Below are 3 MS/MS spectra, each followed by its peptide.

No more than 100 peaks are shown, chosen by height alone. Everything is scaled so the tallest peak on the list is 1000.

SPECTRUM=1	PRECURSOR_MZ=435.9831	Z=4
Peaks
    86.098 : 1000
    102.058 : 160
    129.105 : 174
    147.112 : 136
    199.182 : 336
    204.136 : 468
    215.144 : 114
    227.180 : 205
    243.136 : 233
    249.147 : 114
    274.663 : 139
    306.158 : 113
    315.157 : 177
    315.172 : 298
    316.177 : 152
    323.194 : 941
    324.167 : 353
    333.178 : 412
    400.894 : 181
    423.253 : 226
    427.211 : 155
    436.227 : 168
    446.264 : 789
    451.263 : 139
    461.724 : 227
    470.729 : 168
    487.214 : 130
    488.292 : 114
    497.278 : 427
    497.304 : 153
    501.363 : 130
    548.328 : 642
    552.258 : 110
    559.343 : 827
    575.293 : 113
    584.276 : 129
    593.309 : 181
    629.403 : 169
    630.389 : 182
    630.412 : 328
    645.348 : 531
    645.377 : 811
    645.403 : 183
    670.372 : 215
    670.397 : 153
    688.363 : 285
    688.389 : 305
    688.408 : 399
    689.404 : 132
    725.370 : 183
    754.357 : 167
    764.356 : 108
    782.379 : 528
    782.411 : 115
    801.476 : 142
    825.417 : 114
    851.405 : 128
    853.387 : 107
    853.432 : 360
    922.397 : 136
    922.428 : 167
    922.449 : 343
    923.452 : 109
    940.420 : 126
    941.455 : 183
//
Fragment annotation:
* 147.112 = y1
* 204.136 = y2
* 333.178 = y3
* 446.264 = y4
* 559.343 = y5
* 688.389 = y6
* 801.476 = y7
* 324.167 = b3
* 306.158 = b6++
* 725.370 = b8
* 782.379 = b9
* 853.432 = b10
* 427.211 = b10++
* 470.729 = b11++
* 315.172 = y3-H2O
* 670.372 = y6-H2O
* 593.309 = b6-H2O
* 764.356 = b9-H2O
* 922.428 = b11-H2O
* 461.724 = b11-H2O++
* 243.136 = internal-LE
* 86.098 = imm(L/I)
Call: VSHVSTGGGASLELLEGK 0.99
Mods: none
Observed mass: 1739.903 Da

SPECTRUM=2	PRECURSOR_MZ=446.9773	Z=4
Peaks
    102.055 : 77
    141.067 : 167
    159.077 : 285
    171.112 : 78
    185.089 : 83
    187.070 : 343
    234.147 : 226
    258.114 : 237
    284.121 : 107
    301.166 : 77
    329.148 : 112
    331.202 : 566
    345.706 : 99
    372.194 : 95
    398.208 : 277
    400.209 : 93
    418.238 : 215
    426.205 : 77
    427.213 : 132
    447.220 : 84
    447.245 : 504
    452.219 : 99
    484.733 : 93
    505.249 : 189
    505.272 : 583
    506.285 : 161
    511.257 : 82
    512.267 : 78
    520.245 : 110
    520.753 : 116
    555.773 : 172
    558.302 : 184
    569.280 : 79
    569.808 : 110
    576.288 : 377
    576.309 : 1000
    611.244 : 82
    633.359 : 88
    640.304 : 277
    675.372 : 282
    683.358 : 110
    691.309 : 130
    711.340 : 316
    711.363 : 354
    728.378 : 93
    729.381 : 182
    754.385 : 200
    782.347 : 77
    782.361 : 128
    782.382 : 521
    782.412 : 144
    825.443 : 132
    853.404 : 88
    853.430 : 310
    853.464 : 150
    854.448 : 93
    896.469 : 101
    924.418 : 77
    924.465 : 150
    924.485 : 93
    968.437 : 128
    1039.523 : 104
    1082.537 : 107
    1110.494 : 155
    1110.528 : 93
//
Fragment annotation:
* 234.147 = y2
* 331.202 = y3
* 418.238 = y4
* 505.272 = y5
* 576.288 = y6
* 675.372 = y7
* 187.070 = b2
* 258.114 = b3
* 329.148 = b4
* 782.382 = b8
* 968.437 = b10
* 484.733 = b10++
* 520.245 = b11++
* 1110.528 = b12
* 555.773 = b12++
* 558.302 = y6-H2O
* 729.381 = y8-NH3
* 1082.537 = y12-H2O
* 159.077 = a2
* 754.385 = a8
* 102.055 = imm(E)
Call: GEAAAERPGEAAVASSPSK 0.99
Mods: none
Observed mass: 1783.880 Da

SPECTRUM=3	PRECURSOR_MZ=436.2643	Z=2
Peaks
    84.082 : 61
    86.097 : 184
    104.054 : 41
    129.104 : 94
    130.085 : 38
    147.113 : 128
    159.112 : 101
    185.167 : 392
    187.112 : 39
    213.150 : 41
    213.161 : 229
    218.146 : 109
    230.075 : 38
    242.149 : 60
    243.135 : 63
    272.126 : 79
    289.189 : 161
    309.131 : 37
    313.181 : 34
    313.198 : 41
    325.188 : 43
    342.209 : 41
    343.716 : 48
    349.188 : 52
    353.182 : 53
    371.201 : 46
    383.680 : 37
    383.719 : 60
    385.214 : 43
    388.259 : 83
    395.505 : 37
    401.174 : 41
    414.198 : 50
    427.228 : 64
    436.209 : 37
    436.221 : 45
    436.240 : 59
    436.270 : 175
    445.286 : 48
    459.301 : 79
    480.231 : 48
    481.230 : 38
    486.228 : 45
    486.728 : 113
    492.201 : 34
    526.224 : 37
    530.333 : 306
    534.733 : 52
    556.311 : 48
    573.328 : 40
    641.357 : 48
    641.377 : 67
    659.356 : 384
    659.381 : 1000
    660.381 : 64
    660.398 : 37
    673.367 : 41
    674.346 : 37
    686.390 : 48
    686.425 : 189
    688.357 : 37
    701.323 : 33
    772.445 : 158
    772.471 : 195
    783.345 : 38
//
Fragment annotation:
* 147.113 = y1
* 218.146 = y2
* 289.189 = y3
* 388.259 = y4
* 459.301 = y5
* 530.333 = y6
* 659.381 = y7
* 772.445 = y8
* 213.161 = b2
* 342.209 = b3
* 129.104 = y1-H2O
* 130.085 = y1-NH3
* 641.357 = y7-H2O
* 185.167 = a2
* 436.270 = prec++
* 243.135 = internal-LE
* 272.126 = internal-EAA
* 385.214 = internal-LEAA
* 84.082 = imm(K-NH3)
* 86.097 = imm(L/I)
* 660.381 = y7 iso1
Call: VLEAAVAAK 0.99
Mods: none
Observed mass: 870.514 Da

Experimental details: Sample from Homo sapiens. Deep one-shot shotgun proteome profiling of an adult human dermal fibroblast cell line using a two-meter monolithic silica C18 capillary column without prefractionation. Triplicate measurements were merged to build a customised protein database for a project on iPS cells. Tryptic digest of 4 µg cell lysate injected directly on a 2 m, 100 µm i.d. monolithic silica C18 capillary column; 8 h gradient at 500 nL/min; TripleTOF 5600; UniProt search, 1% FDR. Protease: trypsin. Instrument used: TripleTOF 5600.